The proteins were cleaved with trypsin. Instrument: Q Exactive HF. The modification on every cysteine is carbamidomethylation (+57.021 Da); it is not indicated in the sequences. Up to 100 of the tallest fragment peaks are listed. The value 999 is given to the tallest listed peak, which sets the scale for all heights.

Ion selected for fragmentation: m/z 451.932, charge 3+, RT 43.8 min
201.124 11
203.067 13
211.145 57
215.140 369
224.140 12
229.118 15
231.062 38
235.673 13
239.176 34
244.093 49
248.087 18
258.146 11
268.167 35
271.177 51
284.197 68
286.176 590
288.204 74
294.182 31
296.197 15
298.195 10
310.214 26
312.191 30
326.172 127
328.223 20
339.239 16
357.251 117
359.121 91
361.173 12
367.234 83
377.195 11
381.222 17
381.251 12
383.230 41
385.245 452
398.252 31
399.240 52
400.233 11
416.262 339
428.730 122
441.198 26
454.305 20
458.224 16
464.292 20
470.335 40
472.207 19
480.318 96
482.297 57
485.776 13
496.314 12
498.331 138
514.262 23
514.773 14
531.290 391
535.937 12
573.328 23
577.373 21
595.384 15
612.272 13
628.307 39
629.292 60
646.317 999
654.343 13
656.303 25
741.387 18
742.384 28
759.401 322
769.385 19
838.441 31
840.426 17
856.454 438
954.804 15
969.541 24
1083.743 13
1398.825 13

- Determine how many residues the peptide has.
  Residue count: 12.

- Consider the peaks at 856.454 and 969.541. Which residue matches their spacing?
  A difference of 113.087 is observed; it matches leucine or isoleucine (L/I), residue mass 113.084.

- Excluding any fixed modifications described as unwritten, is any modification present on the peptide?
  None.

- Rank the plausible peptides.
  TIAVIPLDDQIR, 99%

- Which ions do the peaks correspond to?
    201.12 int. LD-CO
  203.07 int. DD-CO
  211.15 int. IP
  215.14 b2
  229.12 int. LD
  231.06 int. DD
  244.09 int. DQ
  268.17 b3-H2O
  271.18 y2-NH3
  284.20 int. IAV
  286.18 b3
  288.20 y2
  310.21 int. VIP
  326.17 int. PLD
  357.25 a4
  359.12 int. DDQ
  367.23 b4-H2O
  381.25 int. AVIP
  385.25 b4
  398.25 y3-H2O
  399.24 y3-NH3
  416.26 y3
  428.73 y7 2+
  441.20 int. PLDD
  470.34 a5
  472.21 int. LDDQ
  480.32 b5-H2O
  498.33 b5
  514.26 y4-NH3
  531.29 y4
  577.37 b6-H2O
  595.38 b6
  628.31 y5-H2O
  629.29 y5-NH3
  646.32 y5
  741.39 y6-H2O
  759.40 y6
  838.44 y7-H2O
  856.45 y7
  969.54 y8

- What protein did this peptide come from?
  Scolexin (SCA, A0A3G1T190), residues 162 to 173 (shared; other genes: 1).

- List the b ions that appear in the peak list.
  b2, b3, b4, b5 and b6.

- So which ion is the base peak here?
  The annotation at m/z 646.317 is y5, which stands for the last 5 residues (DDQIR), charge 1+.

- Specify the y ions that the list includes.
  y2, y3, y4, y5, y6, y7 and y8.